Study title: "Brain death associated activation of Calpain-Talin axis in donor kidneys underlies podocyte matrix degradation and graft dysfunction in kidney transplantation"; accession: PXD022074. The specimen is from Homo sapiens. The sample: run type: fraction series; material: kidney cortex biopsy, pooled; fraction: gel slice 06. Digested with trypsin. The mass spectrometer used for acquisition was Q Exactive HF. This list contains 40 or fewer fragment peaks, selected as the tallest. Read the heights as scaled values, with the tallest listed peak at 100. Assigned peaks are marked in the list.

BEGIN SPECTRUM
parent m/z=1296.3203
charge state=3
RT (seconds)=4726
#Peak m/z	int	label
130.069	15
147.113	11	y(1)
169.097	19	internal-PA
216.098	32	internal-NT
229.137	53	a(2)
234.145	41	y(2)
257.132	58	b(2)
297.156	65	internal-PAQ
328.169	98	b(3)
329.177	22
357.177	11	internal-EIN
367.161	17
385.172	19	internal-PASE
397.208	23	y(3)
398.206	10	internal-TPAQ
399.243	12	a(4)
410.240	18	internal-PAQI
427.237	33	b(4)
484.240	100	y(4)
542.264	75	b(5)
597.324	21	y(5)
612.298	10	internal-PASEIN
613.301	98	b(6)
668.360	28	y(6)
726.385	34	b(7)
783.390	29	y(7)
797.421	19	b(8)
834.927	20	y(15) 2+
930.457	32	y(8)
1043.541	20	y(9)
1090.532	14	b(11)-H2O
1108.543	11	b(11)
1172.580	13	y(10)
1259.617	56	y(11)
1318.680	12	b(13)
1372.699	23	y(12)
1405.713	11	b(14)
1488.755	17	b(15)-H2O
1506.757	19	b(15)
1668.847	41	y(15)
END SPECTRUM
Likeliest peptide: (+26.02)-VMAVDALASSHPLSTPASEINTPAQISELFDAISYSK
Estimated probability: 90%
Modified residues: an acetaldehyde adduct on the N-terminus | Calculated monoisotopic mass: 3885.9346 Da | Explained intensity: 96% | Backbone bonds with an ion: 24 of 36 | Protein match: Aminopeptidase N (ANPEP, P15144) | Protein positions: 443-479 | Protein's organism: Homo sapiens | Neutral mass: 3885.939 Da | Order taken from the database: V1-M2, S9-H11, P12-L13, P16-T22, P23-Q25